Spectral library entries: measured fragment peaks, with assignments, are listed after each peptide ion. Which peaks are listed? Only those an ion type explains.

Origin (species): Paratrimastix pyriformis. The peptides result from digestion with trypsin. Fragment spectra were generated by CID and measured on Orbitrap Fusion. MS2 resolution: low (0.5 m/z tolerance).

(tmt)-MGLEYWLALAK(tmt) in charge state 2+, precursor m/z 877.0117
333.37 | 14% "a1"
361.27 | 15% "b1"
376.28 | 37% "y1"
418.20 | 22% "b2"
447.32 | 62% "y2"
503.31 | 17% "a3"
531.27 | 22% "b3"
560.50 | 59% "y3"
631.40 | 68% "y4"
632.32 | 25% "y4 M+1"
660.39 | 100% "b4"
744.55 | 67% "y5"
795.45 | 17% "a5"
823.41 | 80% "b5"
824.53 | 9% "b5 M+1"
868.03 | 24% "prec-H2O^2"
930.75 | 64% "y6"
1009.66 | 64% "b6"
1093.93 | 89% "y7"
1122.82 | 75% "b7"
1193.85 | 84% "b8"
1222.83 | 32% "y8"
1306.93 | 53% "b9"
1335.83 | 12% "y9"
1378.00 | 40% "b10"
1393.01 | 49% "y10"
Assignment confidence: 99%

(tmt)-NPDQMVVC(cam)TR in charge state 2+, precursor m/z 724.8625
316.25 | 22% "a1"
344.26 | 68% "b1"
419.21 | 9% "y3-NH3"
436.31 | 8% "y3"
535.19 | 8% "y4"
556.33 | 100% "b3"
557.31 | 49% "b3 M+1"
684.38 | 14% "b4"
716.69 | 71% "prec-NH3^2"
815.36 | 13% "b5"
876.43 | 11% "y7-NH3"
877.53 | 8% "y7-NH3 M+1"
893.46 | 60% "y7"
914.44 | 19% "b6"
1013.58 | 17% "b7"
1105.60 | 53% "y9"
Assignment confidence: 99%

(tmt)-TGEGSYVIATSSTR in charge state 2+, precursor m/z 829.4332
331.22 | 9% "b1"
388.37 | 8% "b2"
489.28 | 10% "a3"
517.26 | 41% "b3"
533.82 | 6% "y10-H2O^2"
551.31 | 14% "y5"
574.26 | 7% "b4"
622.31 | 20% "y6"
633.27 | 7% "a5"
661.30 | 24% "b5"
735.44 | 24% "y7"
796.40 | 19% "a6"
806.40 | 18% "b6-H2O"
820.45 | 100% "prec-H2O^2"
923.54 | 67% "b7"
997.62 | 18% "y9"
1036.66 | 50% "b8"
1084.64 | 12% "y10"
1107.67 | 38% "b9"
1141.79 | 74% "y11"
1208.73 | 9% "b10"
1295.84 | 6% "b11"
1327.92 | 45% "y13"
Assignment confidence: 99%

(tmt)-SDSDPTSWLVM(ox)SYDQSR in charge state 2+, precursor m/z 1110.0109
390.23 | 12% "y3"
432.29 | 25% "b2"
634.35 | 100% "b4"
902.28 | 7% "y7"
1101.10 | 10% "prec-H2O^2"
1218.74 | 12% "b9"
1317.63 | 10% "b10"
1523.71 | 6% "a12"
1567.84 | 6% "y13-H2O"
1585.80 | 61% "y13"
1586.74 | 8% "y13 M+1"
1787.83 | 8% "y15"
1829.94 | 15% "b14"
Assignment confidence: 99%